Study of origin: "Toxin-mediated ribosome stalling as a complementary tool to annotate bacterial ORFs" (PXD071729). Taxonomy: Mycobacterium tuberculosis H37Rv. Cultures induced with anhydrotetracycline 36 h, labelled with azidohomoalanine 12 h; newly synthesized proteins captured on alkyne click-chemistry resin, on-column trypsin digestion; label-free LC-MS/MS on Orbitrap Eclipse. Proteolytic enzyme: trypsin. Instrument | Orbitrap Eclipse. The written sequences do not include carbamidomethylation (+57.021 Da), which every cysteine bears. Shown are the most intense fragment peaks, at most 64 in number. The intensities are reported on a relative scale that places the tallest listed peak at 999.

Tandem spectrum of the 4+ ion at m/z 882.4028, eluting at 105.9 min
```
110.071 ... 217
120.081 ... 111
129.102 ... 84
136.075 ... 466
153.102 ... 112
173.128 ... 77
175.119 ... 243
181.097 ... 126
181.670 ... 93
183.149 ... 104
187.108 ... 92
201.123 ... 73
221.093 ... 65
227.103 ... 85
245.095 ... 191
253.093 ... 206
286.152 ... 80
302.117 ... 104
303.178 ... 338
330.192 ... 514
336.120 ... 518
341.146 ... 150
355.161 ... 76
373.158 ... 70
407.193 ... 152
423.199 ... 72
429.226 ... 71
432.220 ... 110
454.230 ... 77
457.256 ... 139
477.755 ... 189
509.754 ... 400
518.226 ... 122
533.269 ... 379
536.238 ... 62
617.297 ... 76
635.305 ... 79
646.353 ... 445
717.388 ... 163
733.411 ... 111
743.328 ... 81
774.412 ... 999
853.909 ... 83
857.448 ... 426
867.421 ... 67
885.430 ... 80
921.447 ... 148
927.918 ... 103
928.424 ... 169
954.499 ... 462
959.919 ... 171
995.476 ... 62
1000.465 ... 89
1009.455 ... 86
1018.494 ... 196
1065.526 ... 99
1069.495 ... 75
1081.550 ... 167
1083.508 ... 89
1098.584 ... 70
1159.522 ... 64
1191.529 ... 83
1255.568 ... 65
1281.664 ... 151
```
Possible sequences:
- YGDVTVLDHM[Oxidation]AYDGLHDVFTDQPM[Oxidation]GALTEQR (99%)
Modifications: oxidation on M10 and oxidation on M24
Formula: C152H228N40O53S2
Monoisotopic mass: 3525.5817 Da
Mass error: +0.1 ppm
Observed mass: 3525.582 Da
Order not fixed by the main ion series: Y1-G2, V4-T5, L7-D17, F19-Q22
Annotation: imm. H = 110.071; imm. F = 120.081; imm. Y = 136.075; internal-VT-CO = 173.128; y1 = 175.119; internal-VT = 201.123; b2 = 221.093; internal-PM[Oxidation] = 245.095; internal-DH = 253.093; y2-NH3 = 286.152; internal-PM[Oxidation]G = 302.117; y2 = 303.178; b3 = 336.120; internal-DQP = 341.146; internal-QPM[Oxidation] = 373.158; internal-DGLH = 423.199; y3 = 432.220; y9-CH4SO++ = 477.755; y9++ = 509.754; b5-H2O = 518.226; y4 = 533.269; b5 = 536.238; b6-H2O = 617.297; b6 = 635.305; y5 = 646.353; y6 = 717.388; y7 = 774.412; y8-CH4SO = 857.448; y8 = 921.447; y9-CH4SO = 954.499; b17++ = 959.919; b18++ = 1009.455; y9 = 1018.494; b10-CH4SO = 1083.508